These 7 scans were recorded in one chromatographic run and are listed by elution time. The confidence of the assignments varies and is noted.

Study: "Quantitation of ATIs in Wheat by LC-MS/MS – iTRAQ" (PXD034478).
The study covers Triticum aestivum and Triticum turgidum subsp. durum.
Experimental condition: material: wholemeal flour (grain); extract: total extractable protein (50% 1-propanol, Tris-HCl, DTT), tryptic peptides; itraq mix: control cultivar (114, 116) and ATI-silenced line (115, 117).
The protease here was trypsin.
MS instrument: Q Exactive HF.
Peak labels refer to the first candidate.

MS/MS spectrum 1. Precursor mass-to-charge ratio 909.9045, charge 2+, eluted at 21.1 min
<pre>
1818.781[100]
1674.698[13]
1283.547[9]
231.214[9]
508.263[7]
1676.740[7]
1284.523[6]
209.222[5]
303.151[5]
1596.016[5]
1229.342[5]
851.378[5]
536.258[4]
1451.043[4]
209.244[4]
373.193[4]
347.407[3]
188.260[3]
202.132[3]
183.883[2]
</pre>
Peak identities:
y11+ 851.38
y17+ 1283.55
b1+ +[iTRAQ4plex]-G 202.13
b4+ +GGG 373.19
b5+ +Y 536.26
a5+ 508.26
Sequence: [iTRAQ4plex]-GGGGYGGGGGFGGGGGYGGGGR (prob. 60%)

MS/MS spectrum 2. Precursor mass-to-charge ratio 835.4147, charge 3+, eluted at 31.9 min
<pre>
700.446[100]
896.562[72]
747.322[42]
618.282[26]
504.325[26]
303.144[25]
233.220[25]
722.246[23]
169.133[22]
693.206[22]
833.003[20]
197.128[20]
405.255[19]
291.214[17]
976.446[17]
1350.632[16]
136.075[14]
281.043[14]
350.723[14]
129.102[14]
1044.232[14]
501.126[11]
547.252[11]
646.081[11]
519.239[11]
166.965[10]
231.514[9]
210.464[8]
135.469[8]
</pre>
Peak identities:
y1+ +K[iTRAQ4plex] 291.21
y2+ +N 405.26
y3+ +V 504.33
y5+ +PV 700.45
y5++ 350.72
y7+ +PV 896.56
b4+ 547.25
b5+ +A 618.28
b6+ +E 747.32
b8+ +TQ 976.45
int. PV-CO 169.13
int. PV 197.13
Sequence: [iTRAQ4plex]-SDEAAETQAEDESTPVPVVNK[iTRAQ4plex] (prob. 90%)

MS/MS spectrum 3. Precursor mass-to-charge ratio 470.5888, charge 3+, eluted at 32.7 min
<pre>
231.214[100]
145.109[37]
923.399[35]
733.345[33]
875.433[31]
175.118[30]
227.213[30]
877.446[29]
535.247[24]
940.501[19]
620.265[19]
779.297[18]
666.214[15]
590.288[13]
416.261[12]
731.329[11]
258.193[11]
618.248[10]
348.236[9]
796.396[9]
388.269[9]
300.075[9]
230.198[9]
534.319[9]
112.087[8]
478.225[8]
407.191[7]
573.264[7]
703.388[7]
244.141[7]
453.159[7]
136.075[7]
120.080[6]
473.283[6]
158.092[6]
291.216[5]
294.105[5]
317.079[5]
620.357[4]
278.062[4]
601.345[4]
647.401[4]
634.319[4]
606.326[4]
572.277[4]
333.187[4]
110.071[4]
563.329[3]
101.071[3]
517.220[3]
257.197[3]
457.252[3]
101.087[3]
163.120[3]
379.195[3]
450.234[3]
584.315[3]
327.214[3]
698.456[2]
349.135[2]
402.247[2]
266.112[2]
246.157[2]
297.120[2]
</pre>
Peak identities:
y1+ +R 175.12
y3+ +SA 333.19
y5+ +QE 590.29
b1+ +[iTRAQ4plex]-T 246.16
b3+ +GI 416.26
b4+ +F 563.33
b5+ +G 620.36
y1-NH3+ 158.09
y5-H2O+ 572.28
y5-NH3+ 573.26
b6-H2O+ 703.39
a3+ 388.27
Imm-Q 101.07
Imm-R-NH3 112.09
Imm-F 120.08
whole tag 145.11
Sequence: [iTRAQ4plex]-TGIFGTVQESAR (prob. 99%)

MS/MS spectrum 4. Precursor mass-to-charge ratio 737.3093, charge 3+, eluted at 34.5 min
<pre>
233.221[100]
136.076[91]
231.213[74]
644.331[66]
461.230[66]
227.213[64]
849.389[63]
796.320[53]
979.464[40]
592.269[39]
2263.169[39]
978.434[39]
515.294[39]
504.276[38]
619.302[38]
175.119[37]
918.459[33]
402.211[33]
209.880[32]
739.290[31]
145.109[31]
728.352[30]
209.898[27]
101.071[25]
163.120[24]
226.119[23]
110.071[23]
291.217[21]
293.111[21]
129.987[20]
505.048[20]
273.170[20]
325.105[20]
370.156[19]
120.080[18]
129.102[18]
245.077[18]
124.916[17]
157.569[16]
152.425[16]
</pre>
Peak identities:
y1+ +R 175.12
y4+ +EIS 504.28
y5+ +D 619.30
y7+ +TE 849.39
y8+ +E 978.43
b3+ +[iTRAQ4plex]-NAM 461.23
b4+ +M 592.27
b6+ +M[Oxidation]G 796.32
Imm-Y 136.08
whole tag 145.11
Sequence: [iTRAQ4plex]-NAMMM[Oxidation]GADSYETEDEISR (prob. 90%)

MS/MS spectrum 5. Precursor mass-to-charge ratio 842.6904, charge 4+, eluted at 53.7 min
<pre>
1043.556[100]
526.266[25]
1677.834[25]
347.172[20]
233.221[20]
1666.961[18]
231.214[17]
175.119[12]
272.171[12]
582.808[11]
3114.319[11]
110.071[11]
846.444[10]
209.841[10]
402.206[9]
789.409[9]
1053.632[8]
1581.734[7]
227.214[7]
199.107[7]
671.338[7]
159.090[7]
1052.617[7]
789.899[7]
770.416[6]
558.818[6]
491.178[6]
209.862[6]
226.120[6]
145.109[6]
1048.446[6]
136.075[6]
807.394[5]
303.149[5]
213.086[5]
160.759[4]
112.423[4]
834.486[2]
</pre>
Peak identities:
y1+ +R 175.12
y2+ +P 272.17
y8++ 558.82
y13+ 1677.83
b3+ +[iTRAQ4plex]-EGA 402.21
b6+ +PTA 671.34
b7+ +V 770.42
b10++ +SHG 526.27
b11++ +L 582.81
b14++ +WLN 789.41
int. GAP 226.12
int. PDYD 491.18
Imm-H 110.07
Imm-Y 136.08
Imm-W 159.09
whole tag 145.11
Sequence: [iTRAQ4plex]-EGAPTAVSHGLWLNIPDYDAPTQM[Oxidation]VK[iTRAQ4plex]PR (prob. 90%)

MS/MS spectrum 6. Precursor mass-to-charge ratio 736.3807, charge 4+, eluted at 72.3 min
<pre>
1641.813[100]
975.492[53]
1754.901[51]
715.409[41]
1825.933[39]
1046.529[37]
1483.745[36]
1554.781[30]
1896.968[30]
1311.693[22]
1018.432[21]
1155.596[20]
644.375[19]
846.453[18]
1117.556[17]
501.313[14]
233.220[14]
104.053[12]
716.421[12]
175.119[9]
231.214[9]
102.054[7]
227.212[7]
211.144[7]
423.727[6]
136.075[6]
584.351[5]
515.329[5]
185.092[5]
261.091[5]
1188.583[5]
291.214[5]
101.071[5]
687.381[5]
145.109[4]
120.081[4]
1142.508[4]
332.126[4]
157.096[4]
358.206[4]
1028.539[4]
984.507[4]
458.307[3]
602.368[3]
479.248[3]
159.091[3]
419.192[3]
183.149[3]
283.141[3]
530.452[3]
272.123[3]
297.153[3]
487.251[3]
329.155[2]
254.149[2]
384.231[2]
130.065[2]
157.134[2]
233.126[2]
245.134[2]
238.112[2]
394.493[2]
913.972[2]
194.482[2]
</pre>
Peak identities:
y1+ +R 175.12
y5+ 501.31
y7+ +AD 687.38
y11+ 1155.60
y12+ +R 1311.69
y14+ +GD 1483.75
y15+ +A 1554.78
y16+ +S 1641.81
y17+ +L 1754.90
y18+ +A 1825.93
y19+ +A 1896.97
y20++ +A 984.51
b3+ +[iTRAQ4plex]-VTI 458.31
b4+ +G 515.33
b5+ +E 644.38
b6+ +A 715.41
b7+ +M 846.45
b8+ +E 975.49
b9+ +A 1046.53
b10+ +A 1117.56
int. PL-CO 183.15
int. PL 211.14
int. ME 261.09
int. EAA 272.12
int. GDR 329.16
int. EAM 332.13
Imm-E 102.05
Imm-M 104.05
whole tag 145.11
Sequence: [iTRAQ4plex]-VTIGEAMEAAALSAGDRPLEEADAAAIR (prob. 99%)

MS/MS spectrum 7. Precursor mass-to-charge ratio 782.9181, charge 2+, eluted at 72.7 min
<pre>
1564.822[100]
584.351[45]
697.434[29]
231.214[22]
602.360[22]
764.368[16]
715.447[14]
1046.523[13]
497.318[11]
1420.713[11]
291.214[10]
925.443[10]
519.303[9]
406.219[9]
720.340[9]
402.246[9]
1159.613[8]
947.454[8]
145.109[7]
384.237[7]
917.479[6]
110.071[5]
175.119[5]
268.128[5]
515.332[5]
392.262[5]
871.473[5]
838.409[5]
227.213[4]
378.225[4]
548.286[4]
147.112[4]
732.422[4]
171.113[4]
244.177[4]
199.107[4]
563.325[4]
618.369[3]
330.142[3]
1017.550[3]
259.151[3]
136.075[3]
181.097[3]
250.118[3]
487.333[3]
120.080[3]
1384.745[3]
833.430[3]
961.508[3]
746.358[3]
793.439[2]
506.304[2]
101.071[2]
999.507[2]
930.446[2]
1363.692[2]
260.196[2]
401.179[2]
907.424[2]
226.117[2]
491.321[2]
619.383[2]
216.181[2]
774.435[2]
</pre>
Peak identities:
y1+ +R 175.12
y4+ +MLE 548.29
y6+ +GD 720.34
y7+ +L 833.43
y8+ +N 947.45
y9+ +V 1046.52
y10+ +I 1159.61
y12+ +GF 1363.69
b2+ +[iTRAQ4plex]-GG 259.15
b3+ +F 406.22
b4+ +I 519.30
b5+ +V 618.37
b6+ +N 732.42
b9+ +LGD 1017.55
y8-NH3+ 930.45
a3+ 378.23
precursor+ 1564.82
Imm-F 120.08
whole tag 145.11
Sequence: [iTRAQ4plex]-GGFIVNLGDMLER (prob. 99%)